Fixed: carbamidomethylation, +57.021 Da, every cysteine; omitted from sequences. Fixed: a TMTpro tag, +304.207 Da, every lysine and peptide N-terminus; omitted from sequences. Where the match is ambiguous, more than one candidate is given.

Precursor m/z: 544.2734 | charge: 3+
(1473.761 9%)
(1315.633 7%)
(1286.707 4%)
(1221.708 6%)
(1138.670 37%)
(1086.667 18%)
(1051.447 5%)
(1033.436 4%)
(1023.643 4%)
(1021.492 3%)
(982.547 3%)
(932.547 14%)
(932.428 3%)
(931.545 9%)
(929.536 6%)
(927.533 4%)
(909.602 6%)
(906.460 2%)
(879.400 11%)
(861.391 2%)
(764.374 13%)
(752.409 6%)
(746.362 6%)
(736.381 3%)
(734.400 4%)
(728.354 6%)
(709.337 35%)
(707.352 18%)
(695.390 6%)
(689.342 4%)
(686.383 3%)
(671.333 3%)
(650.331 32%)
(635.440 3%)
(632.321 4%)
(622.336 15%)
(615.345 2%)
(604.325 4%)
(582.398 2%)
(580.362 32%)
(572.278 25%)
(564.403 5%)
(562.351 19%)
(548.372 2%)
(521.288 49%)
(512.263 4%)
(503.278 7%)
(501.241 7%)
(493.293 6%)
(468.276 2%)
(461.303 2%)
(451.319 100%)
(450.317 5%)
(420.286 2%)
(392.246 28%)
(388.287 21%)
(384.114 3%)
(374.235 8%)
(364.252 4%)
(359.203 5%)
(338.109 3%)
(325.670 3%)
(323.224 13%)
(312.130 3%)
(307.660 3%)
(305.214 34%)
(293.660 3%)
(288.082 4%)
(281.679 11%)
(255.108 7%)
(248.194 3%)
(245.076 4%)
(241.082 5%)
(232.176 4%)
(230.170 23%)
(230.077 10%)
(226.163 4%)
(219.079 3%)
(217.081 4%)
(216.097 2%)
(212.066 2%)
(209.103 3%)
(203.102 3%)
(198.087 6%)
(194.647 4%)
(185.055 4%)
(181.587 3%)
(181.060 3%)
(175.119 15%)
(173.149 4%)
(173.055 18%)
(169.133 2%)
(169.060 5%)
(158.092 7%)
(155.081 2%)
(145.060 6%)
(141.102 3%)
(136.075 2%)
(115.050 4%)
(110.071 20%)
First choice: SEEGGDGDEK - confident
Elemental formula: C54[13C]14H109N13[15N]4O28
Monoisotopic mass: 1629.7979 Da
Error: +0.3 ppm
Intensity explained: 52%
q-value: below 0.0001
Protein match: Plasma membrane calcium-transporting ATPase 1 (Atp2b1, G5E829)
Protein positions: 338-347
Measured neutral mass: 1629.798 Da
Order not shown by the fragments: none
Peak assignments:
451.32  y1
226.16  y1++
580.36  y2
695.39  y3
752.41  y4
392.25  b1
521.29  b2
650.33  b3
707.35  b4
764.37  b5
879.40  b6
1051.45  b8
562.35  y2-H2O
281.68  y2-H2O++
734.40  y4-H2O
503.28  b2-H2O
632.32  b3-H2O
689.34  b4-H2O
746.36  b5-H2O
861.39  b6-H2O
1033.44  b8-H2O
364.25  a1
493.29  a2
622.34  a3
736.38  a5
115.05  internal-GG
145.06  internal-GD-CO
173.06  internal-GD
217.08  internal-DE-CO
230.08  internal-GGD
245.08  internal-DE
288.08  internal-DGD
305.21  intact tag

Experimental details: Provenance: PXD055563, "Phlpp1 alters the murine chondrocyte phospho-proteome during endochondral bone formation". Biological source: Mus musculus. The sample: material: chondrocytes; extract: total protein (unenriched); fraction: 05. The proteins underwent trypsin digestion. The spectra were recorded on Orbitrap Fusion Lumos.